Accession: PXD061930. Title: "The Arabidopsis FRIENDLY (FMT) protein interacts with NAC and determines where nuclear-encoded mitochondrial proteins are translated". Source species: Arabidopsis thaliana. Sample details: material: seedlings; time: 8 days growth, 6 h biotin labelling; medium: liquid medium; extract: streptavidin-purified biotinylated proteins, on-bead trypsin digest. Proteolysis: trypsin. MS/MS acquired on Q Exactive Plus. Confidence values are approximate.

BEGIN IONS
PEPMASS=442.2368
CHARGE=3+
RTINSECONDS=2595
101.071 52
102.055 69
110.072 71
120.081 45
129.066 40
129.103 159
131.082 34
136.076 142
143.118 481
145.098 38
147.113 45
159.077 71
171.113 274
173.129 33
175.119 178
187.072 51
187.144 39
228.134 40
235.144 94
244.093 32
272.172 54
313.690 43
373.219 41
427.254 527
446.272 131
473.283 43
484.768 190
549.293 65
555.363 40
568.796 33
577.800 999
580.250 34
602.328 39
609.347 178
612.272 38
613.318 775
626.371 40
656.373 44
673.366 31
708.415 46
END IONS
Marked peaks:
  101.071 AG-28 internal
  102.055 imm E
  129.066 AG internal
  143.118 a2
  159.077 GE-28 internal
  171.113 b2
  175.119 y1
  187.072 GE internal
  228.134 b3
  244.093 DGA internal
  313.690 y5^2
  373.219 y3
  427.254 y8^2
  484.768 y9^2
  549.293 y10^2
  568.796 y11-18^2
  577.800 y11^2
  609.347 y5-17
  613.318 y12^2
  626.371 y5
  708.415 y6-17
Top candidate: VAGEDGAVPRPTR, 99%
Mods: none | Elemental formula: C55H93N19O19 | Theoretical neutral mass: 1323.6895 Da | Share of listed intensity explained: 79% | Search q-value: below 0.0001 | Neutral mass: 1323.689 Da | Order not shown by the fragments: G6-V8, P9-R10, P11-T12